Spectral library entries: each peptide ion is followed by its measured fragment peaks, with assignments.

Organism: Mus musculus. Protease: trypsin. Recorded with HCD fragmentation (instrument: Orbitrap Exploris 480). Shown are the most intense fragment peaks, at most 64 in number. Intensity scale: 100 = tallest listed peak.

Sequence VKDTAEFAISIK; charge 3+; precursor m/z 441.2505
147.066: 19.7%
147.113: 59.0% (y1)
156.616: 16.1%
157.097: 39.2%
157.133: 33.0%
167.081: 34.4%
173.128: 29.3%
175.120: 42.4%
185.092: 64.4%
233.133: 32.5%
242.151: 26.0%
260.197: 19.8% (y2)
272.160: 19.6% (internal-AIS)
280.164: 26.4%
298.178: 29.1%
347.231: 85.4% (y3)
350.054: 28.0%
392.742: 32.8%
432.269: 44.1%
432.766: 64.3%
433.262: 31.3%
460.314: 54.4% (y4)
485.296: 41.4%
531.263: 20.3%
531.347: 100.0% (y5)
535.383: 19.9%
567.337: 30.1%
584.371: 44.8%
620.358: 45.9%
640.437: 28.0%
644.326: 33.4% (b6)
678.413: 52.6% (y6)
697.448: 33.1%
725.440: 22.2%
767.453: 23.6%
784.477: 63.4%
785.469: 23.8%
ID confidence: 99%